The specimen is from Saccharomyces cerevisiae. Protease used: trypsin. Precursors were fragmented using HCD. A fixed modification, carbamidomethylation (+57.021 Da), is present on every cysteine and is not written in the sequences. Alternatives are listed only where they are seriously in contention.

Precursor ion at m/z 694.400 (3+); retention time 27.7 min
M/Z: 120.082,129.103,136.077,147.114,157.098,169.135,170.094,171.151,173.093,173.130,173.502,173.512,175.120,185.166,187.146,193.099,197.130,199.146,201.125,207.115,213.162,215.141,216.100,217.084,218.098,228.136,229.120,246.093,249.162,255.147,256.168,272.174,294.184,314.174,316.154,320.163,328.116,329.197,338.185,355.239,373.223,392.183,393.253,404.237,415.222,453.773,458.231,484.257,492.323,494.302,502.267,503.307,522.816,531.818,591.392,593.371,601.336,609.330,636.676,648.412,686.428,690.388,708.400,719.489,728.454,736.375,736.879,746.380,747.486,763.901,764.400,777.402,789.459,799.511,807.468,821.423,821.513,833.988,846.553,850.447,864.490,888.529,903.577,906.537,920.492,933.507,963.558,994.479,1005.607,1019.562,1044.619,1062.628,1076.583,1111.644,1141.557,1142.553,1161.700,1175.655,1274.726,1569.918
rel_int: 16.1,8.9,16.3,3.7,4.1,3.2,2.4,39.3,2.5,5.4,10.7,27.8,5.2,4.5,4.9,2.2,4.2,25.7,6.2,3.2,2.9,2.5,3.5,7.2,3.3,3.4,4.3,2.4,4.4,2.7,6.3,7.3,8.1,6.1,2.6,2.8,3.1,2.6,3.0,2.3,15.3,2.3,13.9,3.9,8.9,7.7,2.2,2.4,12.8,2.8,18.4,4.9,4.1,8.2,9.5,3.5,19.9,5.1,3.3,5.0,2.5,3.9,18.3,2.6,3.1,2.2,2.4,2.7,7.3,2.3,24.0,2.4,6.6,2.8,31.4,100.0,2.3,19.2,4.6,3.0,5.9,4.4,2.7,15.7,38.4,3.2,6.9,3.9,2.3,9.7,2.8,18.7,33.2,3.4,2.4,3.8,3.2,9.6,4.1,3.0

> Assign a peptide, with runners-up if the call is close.
- VVDTPPVVVVGVVGYVETPR	0.99

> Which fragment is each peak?
175.120 (y1), 272.174 (y2), 373.223 (y3), 502.267 (y4), 601.336 (y5), 764.400 (y6), 821.423 (y7), 920.492 (y8), 1019.562 (y9), 1076.583 (y10), 1175.655 (y11), 1274.726 (y12), 1569.918 (y15), 833.988 (y16++), 199.146 (b2), 314.174 (b3), 415.222 (b4), 609.330 (b6), 708.400 (b7), 807.468 (b8), 906.537 (b9), 1005.607 (b10), 1062.628 (b11), 1161.700 (b12), 255.147 (y2-NH3), 484.257 (y4-H2O), 933.507 (y18-NH3++), 690.388 (b7-H2O), 789.459 (b8-H2O), 888.529 (b9-H2O), 1044.619 (b11-H2O), 171.151 (a2), 129.103 (int. VG-CO), 157.098 (int. VG), 169.135 (int. PV-CO), 197.130 (int. PV), 201.125 (int. VE-CO), 217.084 (int. DT), 229.120 (int. VE), 256.168 (int. VVG), 294.184 (int. PPV), 316.154 (int. VDT), 320.163 (int. VGY), 355.239 (int. VVVG), 392.183 (int. YVE), 393.253 (int. PPVV), 492.323 (int. PPVVV), 591.392 (int. PPVVVV), 136.077 (Y immonium)

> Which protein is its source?
Large ribosomal subunit protein uL3 (RPL3, P14126), residues 78 to 97.